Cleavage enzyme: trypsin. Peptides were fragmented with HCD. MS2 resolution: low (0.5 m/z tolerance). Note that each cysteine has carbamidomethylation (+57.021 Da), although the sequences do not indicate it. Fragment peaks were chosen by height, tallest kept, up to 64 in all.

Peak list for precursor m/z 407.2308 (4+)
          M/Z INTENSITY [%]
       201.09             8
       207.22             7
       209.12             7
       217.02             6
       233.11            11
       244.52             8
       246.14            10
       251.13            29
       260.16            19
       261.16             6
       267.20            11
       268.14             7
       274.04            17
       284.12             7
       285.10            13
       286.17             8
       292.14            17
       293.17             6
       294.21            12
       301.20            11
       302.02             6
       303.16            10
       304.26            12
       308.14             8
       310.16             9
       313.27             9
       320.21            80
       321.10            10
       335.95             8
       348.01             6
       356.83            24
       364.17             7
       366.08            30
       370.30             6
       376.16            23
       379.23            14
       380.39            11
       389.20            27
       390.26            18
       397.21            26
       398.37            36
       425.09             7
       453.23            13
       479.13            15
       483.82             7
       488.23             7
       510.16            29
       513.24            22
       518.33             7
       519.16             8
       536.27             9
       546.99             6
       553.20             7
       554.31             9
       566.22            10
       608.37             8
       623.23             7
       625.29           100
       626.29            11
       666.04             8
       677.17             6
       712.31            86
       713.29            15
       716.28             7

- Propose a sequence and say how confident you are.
  RYPVGSIDLHLEVK
How sure: highly likely, 90%

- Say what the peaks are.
  246.14 y2; 292.14 a2; 303.16 b2-17; 320.21 b2; 389.20 a3; 483.82 y8(2+); 608.37 y5-17; 625.29 y5

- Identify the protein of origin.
  Lipoate-protein ligase LplJ (lplJ, O07608), residues 256 to 269.

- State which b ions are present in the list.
  b2.

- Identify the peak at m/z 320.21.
  The identity of the m/z 320.21 peak is b2: the first 2 residues (RY), charge 1+.